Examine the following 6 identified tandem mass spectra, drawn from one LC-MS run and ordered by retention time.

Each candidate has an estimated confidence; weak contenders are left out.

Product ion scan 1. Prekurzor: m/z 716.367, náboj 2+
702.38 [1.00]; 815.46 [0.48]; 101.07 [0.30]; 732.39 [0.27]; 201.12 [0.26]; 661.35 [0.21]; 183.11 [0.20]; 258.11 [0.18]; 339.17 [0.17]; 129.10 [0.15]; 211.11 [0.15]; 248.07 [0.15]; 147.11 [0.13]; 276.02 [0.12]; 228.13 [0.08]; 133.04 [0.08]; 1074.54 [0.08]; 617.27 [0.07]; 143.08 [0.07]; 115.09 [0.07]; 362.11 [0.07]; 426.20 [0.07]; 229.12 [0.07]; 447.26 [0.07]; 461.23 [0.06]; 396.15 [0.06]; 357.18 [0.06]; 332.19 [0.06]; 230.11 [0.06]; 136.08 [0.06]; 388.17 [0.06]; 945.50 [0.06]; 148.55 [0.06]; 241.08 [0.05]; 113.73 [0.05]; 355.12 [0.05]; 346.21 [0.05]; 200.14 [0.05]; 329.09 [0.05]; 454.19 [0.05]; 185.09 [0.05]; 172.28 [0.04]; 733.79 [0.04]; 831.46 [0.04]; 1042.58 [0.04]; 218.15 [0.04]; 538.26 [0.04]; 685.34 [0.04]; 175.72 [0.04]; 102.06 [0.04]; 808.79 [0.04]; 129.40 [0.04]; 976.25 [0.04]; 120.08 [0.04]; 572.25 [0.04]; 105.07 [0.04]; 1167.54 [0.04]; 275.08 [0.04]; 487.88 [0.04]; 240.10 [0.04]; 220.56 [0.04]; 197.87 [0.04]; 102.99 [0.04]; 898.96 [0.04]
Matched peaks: [(147.11, "y1 +K"), (218.15, "y2 +A"), (332.19, "y3 +N"), (461.23, "y4 +E"), (661.35, "y6 +SL"), (732.39, "y7 +A"), (831.46, "y8 +V"), (945.50, "y9 +N"), (1074.54, "y10 +E"), (229.12, "b2 +EV"), (357.18, "b3 +Q"), (129.10, "y1-H2O"), (200.14, "y2-H2O"), (211.11, "b2-H2O"), (339.17, "b3-H2O"), (102.06, "a1"), (201.12, "a2"), (101.07, "immonium Q")]
Candidate peptides: {"EVQENVASLENAK selected as M+1": 0.90}

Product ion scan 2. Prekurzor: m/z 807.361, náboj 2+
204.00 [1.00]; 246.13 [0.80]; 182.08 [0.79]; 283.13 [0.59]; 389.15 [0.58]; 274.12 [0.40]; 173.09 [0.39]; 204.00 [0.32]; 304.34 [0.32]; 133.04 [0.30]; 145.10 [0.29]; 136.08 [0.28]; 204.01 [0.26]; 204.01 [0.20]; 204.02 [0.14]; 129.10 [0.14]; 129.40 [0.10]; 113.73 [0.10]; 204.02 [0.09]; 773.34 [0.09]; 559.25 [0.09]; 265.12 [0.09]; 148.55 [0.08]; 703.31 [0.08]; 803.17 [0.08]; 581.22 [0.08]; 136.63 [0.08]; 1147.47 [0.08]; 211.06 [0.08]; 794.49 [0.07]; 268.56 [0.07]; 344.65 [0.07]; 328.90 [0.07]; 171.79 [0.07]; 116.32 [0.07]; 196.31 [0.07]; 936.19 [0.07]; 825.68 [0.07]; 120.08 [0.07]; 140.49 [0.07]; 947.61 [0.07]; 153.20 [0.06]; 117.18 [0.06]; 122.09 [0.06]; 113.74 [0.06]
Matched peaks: [(182.08, "y1 +Y"), (283.13, "y2 +T"), (274.12, "b2 +C(cam)L"), (389.15, "b3 +D"), (559.25, "b5 +VA"), (703.31, "b7 +GS"), (1147.47, "b12"), (265.12, "y2-H2O"), (133.04, "a1"), (246.13, "a2"), (145.10, "internal AT-CO"), (173.09, "internal AT"), (136.08, "immonium Y")]
Candidate peptides: {"C(cam)LDVAGSEGSGNIATY": 0.90}

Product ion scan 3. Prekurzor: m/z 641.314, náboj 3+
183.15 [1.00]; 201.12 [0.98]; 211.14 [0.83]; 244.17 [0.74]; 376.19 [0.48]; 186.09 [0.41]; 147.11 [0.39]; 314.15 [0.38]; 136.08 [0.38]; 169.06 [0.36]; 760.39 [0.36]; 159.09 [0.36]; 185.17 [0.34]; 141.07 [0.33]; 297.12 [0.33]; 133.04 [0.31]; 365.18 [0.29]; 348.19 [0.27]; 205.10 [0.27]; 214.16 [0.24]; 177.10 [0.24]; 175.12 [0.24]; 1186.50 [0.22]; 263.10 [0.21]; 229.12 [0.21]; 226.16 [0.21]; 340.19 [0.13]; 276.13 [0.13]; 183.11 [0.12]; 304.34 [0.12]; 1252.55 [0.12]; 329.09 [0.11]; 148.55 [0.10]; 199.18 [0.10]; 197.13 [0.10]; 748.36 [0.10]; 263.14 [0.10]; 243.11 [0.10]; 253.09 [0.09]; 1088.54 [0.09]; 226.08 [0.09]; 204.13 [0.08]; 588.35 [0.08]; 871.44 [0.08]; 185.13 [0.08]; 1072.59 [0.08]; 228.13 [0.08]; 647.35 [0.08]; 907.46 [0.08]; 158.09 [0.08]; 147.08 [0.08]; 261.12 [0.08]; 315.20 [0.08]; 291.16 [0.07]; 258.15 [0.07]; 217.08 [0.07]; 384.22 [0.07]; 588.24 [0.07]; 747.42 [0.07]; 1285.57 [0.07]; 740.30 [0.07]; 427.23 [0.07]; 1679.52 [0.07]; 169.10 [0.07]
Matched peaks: [(147.11, "y1 +K"), (244.17, "y2 +P"), (315.20, "y3 +A"), (1186.50, "y10"), (1285.57, "y11 +V"), (748.36, "y13^2 +PL"), (186.09, "b2 +AN"), (314.15, "b3 +Q"), (427.23, "b4 +L"), (226.16, "y2-H2O"), (169.06, "b2-NH3"), (297.12, "b3-NH3"), (158.09, "a2")]
Candidate peptides: {"ANQLPLVTEFNDENAPK with a sodium ion in place of a proton (+21.982 Da) (unlocalised)": 0.90}

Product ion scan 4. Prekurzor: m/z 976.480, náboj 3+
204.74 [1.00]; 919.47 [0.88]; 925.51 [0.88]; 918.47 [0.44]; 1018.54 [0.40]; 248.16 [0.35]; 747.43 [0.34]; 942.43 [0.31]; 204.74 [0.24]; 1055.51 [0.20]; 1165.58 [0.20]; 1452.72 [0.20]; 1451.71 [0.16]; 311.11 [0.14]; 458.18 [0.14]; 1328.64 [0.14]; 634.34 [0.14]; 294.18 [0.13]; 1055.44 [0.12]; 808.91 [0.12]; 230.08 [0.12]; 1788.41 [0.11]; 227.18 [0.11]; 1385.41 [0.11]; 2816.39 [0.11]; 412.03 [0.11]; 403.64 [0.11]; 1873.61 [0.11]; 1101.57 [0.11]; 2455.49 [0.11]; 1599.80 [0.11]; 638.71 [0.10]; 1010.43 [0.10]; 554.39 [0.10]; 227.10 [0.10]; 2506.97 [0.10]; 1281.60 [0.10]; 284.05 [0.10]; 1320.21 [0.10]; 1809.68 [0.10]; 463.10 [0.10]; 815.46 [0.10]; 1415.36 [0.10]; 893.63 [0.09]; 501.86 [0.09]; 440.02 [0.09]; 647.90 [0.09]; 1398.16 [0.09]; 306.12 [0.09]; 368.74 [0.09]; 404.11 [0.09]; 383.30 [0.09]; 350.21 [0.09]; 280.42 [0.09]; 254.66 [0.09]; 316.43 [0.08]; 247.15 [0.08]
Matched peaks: [(248.16, "y2 +TK"), (634.34, "y6"), (747.43, "y7 +I"), (919.47, "y9 +GD"), (1018.54, "y10 +V"), (1165.58, "y11 +M(ox)"), (1328.64, "y12 +Y"), (227.18, "b2 +IL"), (942.43, "b8"), (1055.51, "b9 +L"), (1281.60, "b11 +PE"), (1451.71, "b13 +VA"), (1101.57, "y11-CH4SO"), (1398.16, "y25-H2O^2"), (458.18, "internal FYM(ox)"), (1452.72, "b13 M+1")]
Candidate peptides: {"ILNGEYDHLPEVAFYM(ox)VGDISEAVTK selected as M+1": 0.90}

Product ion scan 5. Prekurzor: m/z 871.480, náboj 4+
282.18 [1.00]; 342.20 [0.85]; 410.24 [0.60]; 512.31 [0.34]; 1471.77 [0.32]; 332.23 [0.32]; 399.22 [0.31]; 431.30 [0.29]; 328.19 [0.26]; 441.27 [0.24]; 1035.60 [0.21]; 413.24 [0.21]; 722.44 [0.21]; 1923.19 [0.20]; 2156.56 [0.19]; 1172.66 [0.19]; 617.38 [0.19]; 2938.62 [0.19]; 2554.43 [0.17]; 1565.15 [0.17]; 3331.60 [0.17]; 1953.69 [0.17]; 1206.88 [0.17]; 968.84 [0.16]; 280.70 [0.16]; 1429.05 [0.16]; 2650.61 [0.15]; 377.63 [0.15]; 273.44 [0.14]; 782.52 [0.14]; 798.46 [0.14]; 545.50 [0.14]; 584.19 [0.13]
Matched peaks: [(332.23, "y3 +GKK"), (431.30, "y4 +V"), (617.38, "y5 +W"), (1035.60, "y9"), (1172.66, "y10 +H"), (1471.77, "y13 +NNA"), (342.20, "b3 +IVE"), (441.27, "b4 +V"), (512.31, "b5 +A"), (722.44, "b7 +PL"), (282.18, "internal APL"), (328.19, "internal VEV"), (399.22, "internal VEVA"), (410.24, "internal PLAQ")]
Candidate peptides: {"IVEVAPLAQSLNTSDVFLLNNAHASFLWVGKK selected as M+1": 0.90}

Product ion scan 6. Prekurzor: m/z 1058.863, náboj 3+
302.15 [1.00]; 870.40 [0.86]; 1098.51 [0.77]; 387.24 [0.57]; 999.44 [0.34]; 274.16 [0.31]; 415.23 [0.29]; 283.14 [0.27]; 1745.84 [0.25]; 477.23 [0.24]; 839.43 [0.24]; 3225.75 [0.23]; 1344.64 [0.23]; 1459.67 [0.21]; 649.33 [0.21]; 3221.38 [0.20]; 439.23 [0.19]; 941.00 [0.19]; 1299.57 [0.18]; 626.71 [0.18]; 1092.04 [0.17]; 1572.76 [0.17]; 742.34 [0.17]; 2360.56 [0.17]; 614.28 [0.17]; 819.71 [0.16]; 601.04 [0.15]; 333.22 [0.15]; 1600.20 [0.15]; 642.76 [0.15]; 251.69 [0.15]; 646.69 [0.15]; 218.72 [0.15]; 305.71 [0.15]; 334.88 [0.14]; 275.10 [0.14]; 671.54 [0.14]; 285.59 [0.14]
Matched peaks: [(477.23, "y4"), (614.28, "y5 +H"), (742.34, "y6 +Q"), (870.40, "y8 +GA"), (999.44, "y9 +E"), (1098.51, "y10 +V"), (1344.64, "y12 +FV"), (1459.67, "y13 +D"), (1572.76, "y14 +L"), (1092.04, "y21^2"), (283.14, "internal PGQ"), (302.15, "internal PGF"), (415.23, "internal PGFI"), (439.23, "internal PGQGV"), (649.33, "internal PGFISF")]
Candidate peptides: {"ETPGFISFLPGQGVATLDFVVEGAQHAC(cam)AR": 0.90}

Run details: Digestion of the proteins employed trypsin. MS/MS acquired on Q Exactive.